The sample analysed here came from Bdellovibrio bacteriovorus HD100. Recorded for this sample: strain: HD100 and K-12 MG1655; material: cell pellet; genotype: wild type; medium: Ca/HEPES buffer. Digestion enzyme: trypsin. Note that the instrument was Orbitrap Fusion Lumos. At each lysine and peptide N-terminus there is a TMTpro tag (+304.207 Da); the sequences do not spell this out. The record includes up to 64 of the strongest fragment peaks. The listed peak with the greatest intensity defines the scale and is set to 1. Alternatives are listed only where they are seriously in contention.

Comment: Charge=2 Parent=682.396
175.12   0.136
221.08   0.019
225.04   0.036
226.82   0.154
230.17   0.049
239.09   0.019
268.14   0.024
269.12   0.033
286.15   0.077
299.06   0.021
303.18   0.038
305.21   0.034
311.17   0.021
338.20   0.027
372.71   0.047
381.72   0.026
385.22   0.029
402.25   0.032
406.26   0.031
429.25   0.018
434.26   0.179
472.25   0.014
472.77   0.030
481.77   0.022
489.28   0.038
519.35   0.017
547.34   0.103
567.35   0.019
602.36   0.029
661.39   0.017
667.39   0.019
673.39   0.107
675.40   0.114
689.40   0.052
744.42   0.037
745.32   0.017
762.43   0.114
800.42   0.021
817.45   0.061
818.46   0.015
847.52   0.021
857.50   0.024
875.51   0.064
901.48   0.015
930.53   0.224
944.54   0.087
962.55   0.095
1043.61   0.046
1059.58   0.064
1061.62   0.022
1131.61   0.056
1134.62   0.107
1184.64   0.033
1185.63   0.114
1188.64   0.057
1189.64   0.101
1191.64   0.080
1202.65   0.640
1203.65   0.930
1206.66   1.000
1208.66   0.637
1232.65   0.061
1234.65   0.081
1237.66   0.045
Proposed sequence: ELQSLSVQR 0.99
Calculated mass: 1362.7792 Da
Share of listed intensity explained: 28%
Bonds covered: 8 of 8
Source protein: Hydantoin utilization protein (hyuA, Q6MP10)
Species: Bdellovibrio bacteriovorus
Precursor neutral mass: 1362.777 Da
Labelled peaks:
ion	m/z
y1	175.12
y2-NH3	286.15
y2	303.18
tag ion	305.21
y3-NH3	385.22
y3	402.25
a1	406.26
b1	434.26
y4-NH3	472.25
y4	489.28
a2	519.35
b2	547.34
y5	602.36
prec-H2O++	673.39
b3	675.40
y6	689.40
b4-H2O	744.42
b4	762.43
y7-NH3	800.42
y7	817.45
a5	847.52
b5-H2O	857.50
b5	875.51
y8	930.53
b6-H2O	944.54
b6	962.55
b7-H2O	1043.61
b7	1061.62